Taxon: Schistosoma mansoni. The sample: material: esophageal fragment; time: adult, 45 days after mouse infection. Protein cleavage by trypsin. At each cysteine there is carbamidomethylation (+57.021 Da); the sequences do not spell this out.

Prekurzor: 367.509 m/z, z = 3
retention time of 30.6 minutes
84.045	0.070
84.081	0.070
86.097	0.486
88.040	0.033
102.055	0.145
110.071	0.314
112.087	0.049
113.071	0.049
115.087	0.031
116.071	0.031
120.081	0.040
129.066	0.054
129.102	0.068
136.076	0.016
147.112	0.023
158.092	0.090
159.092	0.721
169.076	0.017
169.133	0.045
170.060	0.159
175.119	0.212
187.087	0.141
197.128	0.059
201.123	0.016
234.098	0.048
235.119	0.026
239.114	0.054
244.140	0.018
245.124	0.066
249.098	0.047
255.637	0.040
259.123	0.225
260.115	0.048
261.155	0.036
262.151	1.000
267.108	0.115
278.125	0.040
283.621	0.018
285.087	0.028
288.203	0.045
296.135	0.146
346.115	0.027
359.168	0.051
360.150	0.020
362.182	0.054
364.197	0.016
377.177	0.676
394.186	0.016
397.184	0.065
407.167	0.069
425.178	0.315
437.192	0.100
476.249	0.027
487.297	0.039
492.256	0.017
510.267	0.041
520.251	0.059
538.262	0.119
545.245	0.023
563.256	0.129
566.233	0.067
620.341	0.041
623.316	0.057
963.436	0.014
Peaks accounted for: 175.12 = y1; 262.15 = y2; 377.18 = y3; 563.26 = y4; 296.14 = b3; 425.18 = b4; 538.26 = b5; 158.09 = y1-NH3; 244.14 = y2-H2O; 245.12 = y2-NH3; 359.17 = y3-H2O; 360.15 = y3-NH3; 545.25 = y4-H2O; 394.19 = y6-H2O++; 278.13 = b3-H2O; 407.17 = b4-H2O; 520.25 = b5-H2O; 397.18 = a4; 510.27 = a5; 239.11 = internal TH; 249.10 = internal HE-H2O; 267.11 = internal HE; 84.05 = imm E-H2O; 86.10 = imm L/I; 88.04 = imm D; 102.06 = imm E; 110.07 = imm H; 112.09 = imm R-NH3; 159.09 = imm W
Candidate: GTHELWDSR
Certainty: 0.99
Elemental formula: C47H69N15O16 | Calculated mass: 1099.5047 Da | Order taken from the database: G1-H3